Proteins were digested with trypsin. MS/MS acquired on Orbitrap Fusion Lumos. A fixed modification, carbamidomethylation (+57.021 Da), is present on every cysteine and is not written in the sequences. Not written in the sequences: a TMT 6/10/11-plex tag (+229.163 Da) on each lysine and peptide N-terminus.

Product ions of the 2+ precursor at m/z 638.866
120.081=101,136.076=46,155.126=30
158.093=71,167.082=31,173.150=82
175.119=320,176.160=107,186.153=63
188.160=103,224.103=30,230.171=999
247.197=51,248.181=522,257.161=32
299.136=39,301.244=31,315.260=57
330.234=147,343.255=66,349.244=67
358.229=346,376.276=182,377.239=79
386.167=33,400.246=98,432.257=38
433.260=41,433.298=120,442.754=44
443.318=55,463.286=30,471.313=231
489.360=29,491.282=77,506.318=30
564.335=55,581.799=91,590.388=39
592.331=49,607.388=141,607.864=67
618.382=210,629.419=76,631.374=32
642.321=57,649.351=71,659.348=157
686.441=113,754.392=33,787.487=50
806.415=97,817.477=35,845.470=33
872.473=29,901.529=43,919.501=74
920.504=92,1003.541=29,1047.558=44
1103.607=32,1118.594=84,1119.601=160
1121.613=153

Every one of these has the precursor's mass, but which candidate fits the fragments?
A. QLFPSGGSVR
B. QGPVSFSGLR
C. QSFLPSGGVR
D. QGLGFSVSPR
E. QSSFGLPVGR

A. Matched ions (b and y): 8 for A, 5 for B, 5 for C, 3 for D and 3 for E.

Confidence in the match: 0.99
Marked peaks:
230.171  intact tag
358.229  b1
175.119  y1
471.313  b2
618.382  b3
659.348  y7
330.234  a1
120.081  imm(F)
806.415  y8
919.501  y9
158.093  y1-NH3
642.321  y7-NH3
443.318  a2
590.388  a3
299.136  internal PSGG
386.167  internal PSGGS
257.161  y2-NH3
1003.541  b8
Probably co-isolated: FNTGPVGK, 2+, precursor 639.39. Ions: y1 376.276, y2 433.298, b2 491.282, b3 592.331, y4 629.419, b4 649.351, y5 686.441, y6 787.487, b6 845.470, y7 901.529